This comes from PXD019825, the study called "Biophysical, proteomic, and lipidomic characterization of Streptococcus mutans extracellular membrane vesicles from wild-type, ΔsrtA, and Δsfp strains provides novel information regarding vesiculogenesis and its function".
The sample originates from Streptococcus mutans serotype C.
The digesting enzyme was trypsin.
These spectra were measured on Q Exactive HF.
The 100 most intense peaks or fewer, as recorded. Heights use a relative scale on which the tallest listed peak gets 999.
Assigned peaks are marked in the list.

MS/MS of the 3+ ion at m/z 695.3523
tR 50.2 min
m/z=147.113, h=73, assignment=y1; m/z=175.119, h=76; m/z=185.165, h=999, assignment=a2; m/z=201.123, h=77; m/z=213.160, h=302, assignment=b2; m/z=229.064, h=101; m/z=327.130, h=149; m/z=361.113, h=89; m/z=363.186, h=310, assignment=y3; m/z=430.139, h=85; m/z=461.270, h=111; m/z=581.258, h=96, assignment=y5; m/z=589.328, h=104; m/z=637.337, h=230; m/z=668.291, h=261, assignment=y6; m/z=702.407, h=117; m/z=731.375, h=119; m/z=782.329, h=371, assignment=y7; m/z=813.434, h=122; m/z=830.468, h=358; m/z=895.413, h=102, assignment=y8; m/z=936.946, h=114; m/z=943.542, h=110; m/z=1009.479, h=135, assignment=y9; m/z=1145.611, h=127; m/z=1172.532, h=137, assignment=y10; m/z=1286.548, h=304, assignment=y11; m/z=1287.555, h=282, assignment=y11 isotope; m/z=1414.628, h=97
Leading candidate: IVENTLKNYNLNSSMTDK
Estimated confidence: almost certain
Molecular formula: C88H146N24O32S
Precursor error: +4.6 ppm
Explained intensity: 61%
Backbone bonds with an ion: 10 of 17
Order taken from the database: I1-V2, E3-K7, S14-M15, T16-D17
Another precursor seems to contribute: MNDSIQIQINSK, charge 2, m/z 695.85; its peaks: 461.270 -> y4, 589.328 -> y5, 830.468 -> y7, 1145.611 -> y10